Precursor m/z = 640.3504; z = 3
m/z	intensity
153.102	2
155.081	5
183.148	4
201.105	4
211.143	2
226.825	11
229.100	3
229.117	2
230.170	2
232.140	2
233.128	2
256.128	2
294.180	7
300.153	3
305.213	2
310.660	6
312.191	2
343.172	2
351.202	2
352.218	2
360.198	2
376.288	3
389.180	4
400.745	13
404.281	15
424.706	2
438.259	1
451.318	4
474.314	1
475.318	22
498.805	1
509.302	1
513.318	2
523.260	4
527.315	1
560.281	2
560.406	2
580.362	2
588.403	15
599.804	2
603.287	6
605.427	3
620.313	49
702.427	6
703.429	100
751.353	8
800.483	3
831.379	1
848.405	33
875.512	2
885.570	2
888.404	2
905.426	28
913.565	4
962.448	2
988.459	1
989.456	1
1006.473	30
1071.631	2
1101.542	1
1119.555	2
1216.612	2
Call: (tmtpro)-VALDPLTGPMPYQGR
Confidence: 0.99
Modifications: a TMTpro tag on the N-terminus; Calculated monoisotopic mass: 1918.0307 Da; Matched intensity: 87%; Bonds covered: 13 of 14; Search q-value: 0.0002; Neutral mass: 1918.029 Da; Order not fixed by the main ion series: G14-R15
Identified fragments:
b4: 703.429
y5: 620.313
y7: 848.405
y9: 1006.473
y8: 905.426
b2: 475.318
b1: 404.281
b3: 588.403
y6: 751.353
int PLT-H2O: 294.180
y5-NH3: 603.287
y5^2: 310.660
int GP: 155.081
int PL-CO: 183.148
b6: 913.565
int PM-CO: 201.105
y4: 523.260
int PYQ: 389.180
b5: 800.483
int PM: 229.100
int ALD: 300.153
a1: 376.288
int TGP: 256.128
y7^2: 424.706
intact tag: 305.213
int PLT: 312.191
int PL: 211.143
y3: 360.198
y10: 1119.555
y11-H2O^2: 599.804
int LD: 229.117
y8-NH3: 888.404
y2: 232.140
a6: 885.570
y10^2: 560.281
b8: 1071.631
y11: 1216.612
y3-NH3: 343.172
a3: 560.406
y10-H2O: 1101.542
y9-NH3: 989.456
y7-NH3: 831.379
y9-H2O: 988.459

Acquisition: Digestion: trypsin. The measurements were made on Orbitrap Fusion Lumos.